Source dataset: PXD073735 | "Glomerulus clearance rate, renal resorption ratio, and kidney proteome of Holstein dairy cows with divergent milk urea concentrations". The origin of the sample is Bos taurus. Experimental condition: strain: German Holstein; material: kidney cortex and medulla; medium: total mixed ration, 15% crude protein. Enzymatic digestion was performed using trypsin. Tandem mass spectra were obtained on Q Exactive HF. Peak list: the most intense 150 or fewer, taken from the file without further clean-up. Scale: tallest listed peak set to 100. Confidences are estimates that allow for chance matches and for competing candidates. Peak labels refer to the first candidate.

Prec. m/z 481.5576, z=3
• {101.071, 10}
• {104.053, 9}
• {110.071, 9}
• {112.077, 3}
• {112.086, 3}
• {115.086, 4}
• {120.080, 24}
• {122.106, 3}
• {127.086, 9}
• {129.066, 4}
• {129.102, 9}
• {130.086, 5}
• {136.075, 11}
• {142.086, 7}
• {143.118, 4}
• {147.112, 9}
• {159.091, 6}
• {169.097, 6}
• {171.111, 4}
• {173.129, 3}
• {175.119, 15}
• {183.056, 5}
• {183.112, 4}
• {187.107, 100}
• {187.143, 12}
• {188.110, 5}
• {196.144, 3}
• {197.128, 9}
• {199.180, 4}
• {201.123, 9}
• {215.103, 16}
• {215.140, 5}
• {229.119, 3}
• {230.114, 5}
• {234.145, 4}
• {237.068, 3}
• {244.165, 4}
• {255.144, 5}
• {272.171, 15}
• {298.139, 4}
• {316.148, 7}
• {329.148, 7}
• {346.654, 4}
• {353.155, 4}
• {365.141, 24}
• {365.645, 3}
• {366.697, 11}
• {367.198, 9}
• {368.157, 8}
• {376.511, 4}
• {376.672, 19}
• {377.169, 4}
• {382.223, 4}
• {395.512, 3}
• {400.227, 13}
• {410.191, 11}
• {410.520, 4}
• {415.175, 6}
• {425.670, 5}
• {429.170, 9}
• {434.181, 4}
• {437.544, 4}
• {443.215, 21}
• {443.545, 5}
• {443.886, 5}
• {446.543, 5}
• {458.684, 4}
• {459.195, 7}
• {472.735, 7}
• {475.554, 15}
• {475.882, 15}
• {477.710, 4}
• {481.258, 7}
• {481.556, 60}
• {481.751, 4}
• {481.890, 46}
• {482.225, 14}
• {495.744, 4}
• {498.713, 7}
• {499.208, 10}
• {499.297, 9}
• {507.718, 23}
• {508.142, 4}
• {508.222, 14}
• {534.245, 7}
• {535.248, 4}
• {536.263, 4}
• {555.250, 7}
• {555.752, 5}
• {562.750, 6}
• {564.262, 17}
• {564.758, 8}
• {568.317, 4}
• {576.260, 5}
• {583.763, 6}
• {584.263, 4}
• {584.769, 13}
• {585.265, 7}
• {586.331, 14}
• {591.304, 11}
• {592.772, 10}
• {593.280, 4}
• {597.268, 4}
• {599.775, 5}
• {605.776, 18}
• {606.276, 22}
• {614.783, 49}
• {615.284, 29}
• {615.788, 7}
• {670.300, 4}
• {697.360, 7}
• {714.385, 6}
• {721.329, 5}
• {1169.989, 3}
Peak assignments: 175.119 = y1; 272.171 = y2; 400.227 = y3; 499.297 = y4; 586.331 = y5; 714.385 = y6; 434.181 = y7(2+); 507.718 = y8(2+); 564.262 = y9(2+); 376.511 = y9(3+); 614.783 = y10(2+); 410.191 = y10(3+); 443.215 = y11(3+); 215.103 = b2; 316.148 = b3; 255.144 = y2-NH3; 568.317 = y5-H2O; 697.360 = y6-NH3; 425.670 = y7-NH3(2+); 498.713 = y8-H2O(2+); 499.208 = y8-NH3(2+); 555.250 = y9-H2O(2+); 605.776 = y10-H2O(2+); 606.276 = y10-NH3(2+); 298.139 = b3-H2O; 187.107 = a2; 475.554 = precursor-H2O(3+); 475.882 = precursor-NH3(3+); 481.556 = precursor(3+); 173.129 = int VT-CO; 183.112 = int VT-H2O; 187.143 = int TI-CO; 197.128 = int TI-H2O; 201.123 = int VT; 215.140 = int TI; 101.071 = imm. Q; 112.086 = imm. R-NH3; 120.080 = imm. F; 188.110 = a2 13C; 443.545 = y11(3+) 13C; 481.890 = precursor(3+) 13C; 482.225 = precursor(3+) 13C2; 508.222 = y8(2+) 13C; 555.752 = y9-H2O(2+) 13C; 615.284 = y10(2+) 13C; 615.788 = y10(2+) 13C2
Likeliest peptide: DVTIFDQSVQPR + a calcium ion in place of two protons (+37.947 Da) (site open) (fairly confident, 90%)
Source protein: Low-density lipoprotein receptor-related protein 2 (LRP2, F1N6H1) | Species: Bos taurus | Neutral mass: 1441.651 Da